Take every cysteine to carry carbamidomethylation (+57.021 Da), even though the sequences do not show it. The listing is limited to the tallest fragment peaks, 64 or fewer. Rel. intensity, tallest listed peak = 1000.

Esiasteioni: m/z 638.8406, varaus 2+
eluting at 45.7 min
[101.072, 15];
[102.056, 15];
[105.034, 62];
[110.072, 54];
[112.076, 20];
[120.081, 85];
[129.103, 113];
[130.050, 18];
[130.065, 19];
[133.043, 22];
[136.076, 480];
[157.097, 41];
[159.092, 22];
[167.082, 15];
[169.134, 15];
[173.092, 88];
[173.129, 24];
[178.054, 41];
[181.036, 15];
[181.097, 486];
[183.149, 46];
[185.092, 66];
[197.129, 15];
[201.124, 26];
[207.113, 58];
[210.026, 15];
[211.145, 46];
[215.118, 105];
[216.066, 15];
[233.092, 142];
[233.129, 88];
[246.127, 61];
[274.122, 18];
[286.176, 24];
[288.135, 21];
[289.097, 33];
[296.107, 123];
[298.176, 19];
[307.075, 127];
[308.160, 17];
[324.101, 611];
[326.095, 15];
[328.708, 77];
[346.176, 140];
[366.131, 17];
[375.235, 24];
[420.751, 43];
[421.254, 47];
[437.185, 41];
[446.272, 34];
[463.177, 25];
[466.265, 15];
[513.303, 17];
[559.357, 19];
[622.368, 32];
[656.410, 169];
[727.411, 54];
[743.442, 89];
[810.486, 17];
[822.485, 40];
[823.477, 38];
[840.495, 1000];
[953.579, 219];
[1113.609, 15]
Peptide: YCLPSPLARSL (almost certain, 99%)
Mods: only the fixed ones | Formula: C57H93N15O16S | Calculated monoisotopic mass: 1275.6645 Da | Precursor error: +1.6 ppm | Bond coverage: 8 of 10 | Cleavage: one end was not made by the enzyme | Order taken from the database: R9-L11
Peaks accounted for: 840.495 y8, 324.101 b2, 136.076 imm(Y), 953.579 y9, 656.410 y6, 296.107 a2, 743.442 y7, 328.708 y6++, 185.092 PS internal, 246.127 CL-CO internal, 421.254 y8++ 13C, 211.145 LP internal, 183.149 LP-CO internal, 420.751 y8++, 437.185 b3, 157.097 PS-CO internal, 822.485 y8-H2O, 446.272 y4, 622.368 PSPLAR internal, 201.124 y2-H2O, 375.235 y3, 133.043 imm(C(cam)), 298.176 LPS internal, 559.357 y5, 274.122 CL internal, 1113.609 y10, 167.082 PS-H2O internal, 466.265 PSPLA internal

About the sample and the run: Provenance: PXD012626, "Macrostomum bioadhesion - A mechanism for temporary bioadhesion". Organism of origin: Macrostomum lignano. Experimental condition: strain: DV1; material: tail tissue; extract: deglycosylated. The protease here was Lys-N. Run on Q Exactive, fragmented with HCD.